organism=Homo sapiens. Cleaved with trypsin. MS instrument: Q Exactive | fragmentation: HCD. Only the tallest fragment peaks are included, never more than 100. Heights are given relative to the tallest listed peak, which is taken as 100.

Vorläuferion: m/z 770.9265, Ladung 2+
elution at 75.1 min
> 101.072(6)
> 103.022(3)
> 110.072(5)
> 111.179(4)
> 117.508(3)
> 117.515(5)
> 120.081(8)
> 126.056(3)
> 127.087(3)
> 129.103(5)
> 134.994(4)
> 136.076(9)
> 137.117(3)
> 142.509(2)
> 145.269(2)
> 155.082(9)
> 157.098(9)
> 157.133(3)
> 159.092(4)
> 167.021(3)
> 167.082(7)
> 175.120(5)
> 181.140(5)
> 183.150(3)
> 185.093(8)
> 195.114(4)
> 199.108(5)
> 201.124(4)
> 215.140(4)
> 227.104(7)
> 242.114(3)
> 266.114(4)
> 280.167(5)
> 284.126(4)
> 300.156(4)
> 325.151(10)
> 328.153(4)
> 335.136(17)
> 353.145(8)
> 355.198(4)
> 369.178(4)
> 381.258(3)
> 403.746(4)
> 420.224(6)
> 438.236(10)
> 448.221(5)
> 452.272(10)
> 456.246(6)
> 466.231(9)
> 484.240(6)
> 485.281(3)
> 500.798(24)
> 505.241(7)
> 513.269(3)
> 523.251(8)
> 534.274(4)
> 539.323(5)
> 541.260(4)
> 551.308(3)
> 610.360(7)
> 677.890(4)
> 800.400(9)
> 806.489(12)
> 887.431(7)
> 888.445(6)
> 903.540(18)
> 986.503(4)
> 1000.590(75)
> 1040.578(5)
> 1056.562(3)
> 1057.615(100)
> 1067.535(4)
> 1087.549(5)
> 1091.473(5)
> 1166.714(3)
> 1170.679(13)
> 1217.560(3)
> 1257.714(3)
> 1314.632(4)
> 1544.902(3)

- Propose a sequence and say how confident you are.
  EGPSLGPPPVASALSR(+6.02)
Estimated probability: 0.99

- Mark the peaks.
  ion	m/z
y1 +R(+6.02)	181.14
y3 +LS	381.26
y5 +SA	539.32
y6 +A	610.36
y8 +PV	806.49
y8 2+	403.75
y9 +P	903.54
y9 2+	452.27
y10 +P	1000.59
y10 2+	500.80
y11 +G	1057.62
y12 +L	1170.68
y13 +S	1257.71
y14 2+ +P	677.89
b3 +EGP	284.13
b5 +SL	484.24
b6 +G	541.26
y11-NH3	1040.58
b3-H2O	266.11
b4-H2O	353.15
b5-H2O	466.23
b6-H2O	523.25
a5	456.25
a6	513.27
internal-GP-CO	127.09
internal-GP	155.08
internal-PS-CO	157.10
internal-PS-H2O	167.08
internal-PS	185.09
internal-PP	195.11
internal-SL	201.12
internal-GPS	242.11
internal-GPSL	355.20

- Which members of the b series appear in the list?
  b3, b5 and b6.

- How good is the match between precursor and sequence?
  theoretical_mz=770.9249; error=+2.1 ppm.